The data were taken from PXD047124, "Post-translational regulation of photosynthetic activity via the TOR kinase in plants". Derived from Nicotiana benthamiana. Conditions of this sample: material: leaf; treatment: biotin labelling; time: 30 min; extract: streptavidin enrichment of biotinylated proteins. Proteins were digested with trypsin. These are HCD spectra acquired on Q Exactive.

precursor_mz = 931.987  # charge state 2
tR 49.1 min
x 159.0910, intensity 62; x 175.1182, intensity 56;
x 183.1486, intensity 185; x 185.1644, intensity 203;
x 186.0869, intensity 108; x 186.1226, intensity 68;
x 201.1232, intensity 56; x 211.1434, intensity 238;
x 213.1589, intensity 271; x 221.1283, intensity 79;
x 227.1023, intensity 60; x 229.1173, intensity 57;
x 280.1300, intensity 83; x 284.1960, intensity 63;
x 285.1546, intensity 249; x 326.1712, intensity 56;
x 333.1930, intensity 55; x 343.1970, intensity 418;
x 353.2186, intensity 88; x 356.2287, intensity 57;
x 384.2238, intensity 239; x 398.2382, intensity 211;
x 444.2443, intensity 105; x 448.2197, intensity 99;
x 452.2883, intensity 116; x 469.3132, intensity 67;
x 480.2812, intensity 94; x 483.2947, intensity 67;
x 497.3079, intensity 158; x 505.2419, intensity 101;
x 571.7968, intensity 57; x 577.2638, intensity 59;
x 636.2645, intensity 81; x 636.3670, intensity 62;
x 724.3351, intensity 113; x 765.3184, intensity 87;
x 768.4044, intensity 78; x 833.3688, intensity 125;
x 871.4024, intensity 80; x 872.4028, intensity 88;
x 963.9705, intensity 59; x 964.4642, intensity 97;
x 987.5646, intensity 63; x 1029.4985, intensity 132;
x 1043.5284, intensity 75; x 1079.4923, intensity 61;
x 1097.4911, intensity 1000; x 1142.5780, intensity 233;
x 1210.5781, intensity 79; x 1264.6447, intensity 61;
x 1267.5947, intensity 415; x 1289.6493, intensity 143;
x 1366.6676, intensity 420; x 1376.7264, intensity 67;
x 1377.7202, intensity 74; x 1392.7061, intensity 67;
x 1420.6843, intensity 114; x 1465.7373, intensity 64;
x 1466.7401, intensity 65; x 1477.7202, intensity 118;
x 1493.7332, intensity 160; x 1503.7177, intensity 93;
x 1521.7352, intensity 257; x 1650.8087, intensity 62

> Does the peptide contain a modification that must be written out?
None.

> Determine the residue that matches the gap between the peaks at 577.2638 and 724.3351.
A difference of 147.0713 is observed; it matches phenylalanine (F), residue mass 147.0684.

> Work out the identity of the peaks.
ion	m/z
immonium W	159.09
int(IP-CO)	183.15
a(2)	185.16
int(AN)	186.09
int(IP)	211.14
b(2)	213.16
int(PE)	227.10
b(3)	284.20
int(VAN)	285.15
y(2)	333.19
int(VANV)	384.22
b(4)	398.24
a(5)	469.31
b(5)-NH3	480.28
b(5)	497.31
y(4)	577.26
int(PEFFD)	636.26
b(7)-NH3	636.37
y(5)	724.34
y(6)	871.40
y(6) iso1	872.40
y(8)-H2O	1079.49
y(8)	1097.49
y(9)	1210.58
y(10)	1267.59
y(11)	1366.67
y(12)	1465.74
y(12) iso1	1466.74
y(14)	1650.81

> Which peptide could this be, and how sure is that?
IVANVVGIPEFFDEWK
Posterior probability: 99%

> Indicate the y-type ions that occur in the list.
y2, y4, y5, y6, y8, y9, y10, y11, y12 and y14.

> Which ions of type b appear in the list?
b2, b3, b4 and b5.